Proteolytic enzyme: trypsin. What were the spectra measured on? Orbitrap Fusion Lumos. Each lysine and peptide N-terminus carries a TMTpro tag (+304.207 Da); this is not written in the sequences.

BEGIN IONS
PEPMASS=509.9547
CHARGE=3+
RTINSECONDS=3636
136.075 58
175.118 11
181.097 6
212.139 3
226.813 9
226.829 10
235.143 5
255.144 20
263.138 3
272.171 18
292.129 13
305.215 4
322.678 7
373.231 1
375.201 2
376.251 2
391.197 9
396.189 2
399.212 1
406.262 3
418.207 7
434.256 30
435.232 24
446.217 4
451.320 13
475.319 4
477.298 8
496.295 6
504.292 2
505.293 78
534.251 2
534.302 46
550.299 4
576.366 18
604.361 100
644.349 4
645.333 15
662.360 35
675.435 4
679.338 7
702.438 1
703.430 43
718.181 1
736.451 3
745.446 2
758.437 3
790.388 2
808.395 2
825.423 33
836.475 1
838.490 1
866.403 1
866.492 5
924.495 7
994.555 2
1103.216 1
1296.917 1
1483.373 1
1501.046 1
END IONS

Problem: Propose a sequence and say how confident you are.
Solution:
1. EAVVYQVYPR - firm

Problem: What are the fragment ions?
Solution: 175.118 -> y1, 272.171 -> y2, 435.232 -> y3, 534.302 -> y4, 662.360 -> y5, 825.423 -> y6, 924.495 -> y7, 434.256 -> b1, 505.293 -> b2, 604.361 -> b3, 703.430 -> b4, 866.492 -> b5, 994.555 -> b6, 255.144 -> y2-NH3, 418.207 -> y3-NH3, 645.333 -> y5-NH3, 808.395 -> y6-NH3, 406.262 -> a1, 477.298 -> a2, 576.366 -> a3, 675.435 -> a4, 235.143 -> internal-VY-CO, 263.138 -> internal-VY, 292.129 -> internal-YQ, 391.197 -> internal-VYQ, 136.075 -> immonium Y, 305.215 -> intact tag